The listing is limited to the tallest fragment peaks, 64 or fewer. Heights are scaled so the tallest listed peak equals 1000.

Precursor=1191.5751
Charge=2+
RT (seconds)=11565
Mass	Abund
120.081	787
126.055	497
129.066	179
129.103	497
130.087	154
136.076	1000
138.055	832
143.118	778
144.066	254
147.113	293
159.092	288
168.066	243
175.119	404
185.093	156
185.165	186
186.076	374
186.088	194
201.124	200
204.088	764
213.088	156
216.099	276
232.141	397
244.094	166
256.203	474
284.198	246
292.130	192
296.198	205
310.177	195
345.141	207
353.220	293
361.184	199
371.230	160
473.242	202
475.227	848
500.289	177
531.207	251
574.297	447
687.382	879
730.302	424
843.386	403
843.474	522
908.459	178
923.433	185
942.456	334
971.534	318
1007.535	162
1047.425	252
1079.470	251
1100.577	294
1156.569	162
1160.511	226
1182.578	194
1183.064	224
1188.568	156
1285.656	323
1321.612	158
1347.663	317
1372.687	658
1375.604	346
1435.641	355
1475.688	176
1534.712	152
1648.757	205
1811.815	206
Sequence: [Carbamidomethyl]-ILSFFQDVSQLNTDDEYYK - 0.60
Observed mass: 2381.136 Da
Assignments:
147.113 y1
310.177 y2
473.242 y3
1047.425 y8
1160.511 y9
1375.604 y11
284.198 b2
371.230 b3
908.459 b7
129.103 y1-H2O
130.087 y1-NH3
353.220 b3-H2O
500.289 b4-H2O
143.118 a1
256.203 a2
120.081 Imm-F
136.076 Imm-Y

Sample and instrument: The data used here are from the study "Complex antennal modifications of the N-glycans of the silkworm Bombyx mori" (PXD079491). Origin (species): Bombyx mori. The sample: extract: HILIC glycopeptide enrichment, trypsin in-solution digest. The peptides come from proteins digested with trypsin. Fragmentation: HCD; instrument: Q Exactive HF.